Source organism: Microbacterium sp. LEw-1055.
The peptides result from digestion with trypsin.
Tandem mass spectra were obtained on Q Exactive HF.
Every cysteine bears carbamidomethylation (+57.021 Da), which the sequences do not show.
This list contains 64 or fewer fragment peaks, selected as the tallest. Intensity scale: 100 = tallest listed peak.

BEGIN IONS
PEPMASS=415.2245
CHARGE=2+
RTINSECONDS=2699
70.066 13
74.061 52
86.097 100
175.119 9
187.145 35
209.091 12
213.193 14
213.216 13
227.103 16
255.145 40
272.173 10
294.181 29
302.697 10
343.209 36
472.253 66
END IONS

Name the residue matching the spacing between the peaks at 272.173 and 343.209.
Between the peaks lies a gap of 71.036, matching alanine (A), for which the residue mass is 71.037.

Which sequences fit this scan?
[Acetyl]-TTIEAPR, 0.99

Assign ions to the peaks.
imm. P at 70.066, imm. T at 74.061, imm. L/I at 86.097, y1 at 175.119, b2-H2O at 227.103, y2-NH3 at 255.145, y2 at 272.173, y3 at 343.209, y4 at 472.253

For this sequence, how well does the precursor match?
Using the theoretical m/z of 415.2243, one obtains an error of +0.4 ppm.

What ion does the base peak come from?
The identity of the m/z 86.097 peak is imm. L/I: the immonium ion of leucine or isoleucine.

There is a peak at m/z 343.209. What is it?
Ion y3 is the peak at m/z 343.209: the last 3 residues (APR), charge 1+.

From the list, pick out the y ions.
y1, y2, y3 and y4.